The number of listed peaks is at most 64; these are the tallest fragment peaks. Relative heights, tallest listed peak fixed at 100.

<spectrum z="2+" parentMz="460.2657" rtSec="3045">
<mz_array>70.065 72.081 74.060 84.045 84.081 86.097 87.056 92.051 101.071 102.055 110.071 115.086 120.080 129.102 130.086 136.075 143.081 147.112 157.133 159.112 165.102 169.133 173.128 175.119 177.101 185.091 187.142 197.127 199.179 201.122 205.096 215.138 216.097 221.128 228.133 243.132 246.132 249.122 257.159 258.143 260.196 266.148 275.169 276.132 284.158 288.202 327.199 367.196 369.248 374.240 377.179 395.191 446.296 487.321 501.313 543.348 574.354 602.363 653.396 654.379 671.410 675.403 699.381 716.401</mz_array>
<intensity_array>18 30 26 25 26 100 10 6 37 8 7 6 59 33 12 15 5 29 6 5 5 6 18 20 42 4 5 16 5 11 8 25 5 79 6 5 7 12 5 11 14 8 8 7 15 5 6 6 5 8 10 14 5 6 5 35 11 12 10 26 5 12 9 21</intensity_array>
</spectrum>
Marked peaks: 70.065 Imm-P | 72.081 Imm-V | 74.060 a1 | 84.045 Imm-Q-NH3 | 84.081 Imm-K-NH3 | 86.097 Imm-L/I | 101.071 Imm-Q | 120.080 Imm-F | 129.102 y1-H2O | 130.086 y1-NH3 | 147.112 y1 | 185.091 int. PS | 215.138 y4-NH3++ | 221.128 a2 | 249.122 b2 | 260.196 y2 | 266.148 int. PSV-H2O | 276.132 int. FQ | 284.158 int. PSV | 327.199 y6-H2O++ | 377.179 b3 | 446.296 y4 | 543.348 y5 | 653.396 y6-H2O | 654.379 y6-NH3 | 671.410 y6
Sequence: TFQPSVIK (45%); else TFQPSVLK (45%)

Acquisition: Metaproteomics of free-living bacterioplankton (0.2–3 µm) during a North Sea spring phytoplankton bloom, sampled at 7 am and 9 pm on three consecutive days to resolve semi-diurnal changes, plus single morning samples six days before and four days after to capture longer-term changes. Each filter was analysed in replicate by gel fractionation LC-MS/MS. Sample details: organism: bacterioplankton community (unclassified bacteria); material: seawater, 0.2-3 µm filter fraction (free-living bacteria); setting: coastal North Sea, 1 m depth, spring phytoplankton bloom; time: sampling day 7; time of day: 9 pm (late); fraction: gel slice 19. The peptides result from digestion with trypsin. Precursors were fragmented using HCD; instrument: Q Exactive.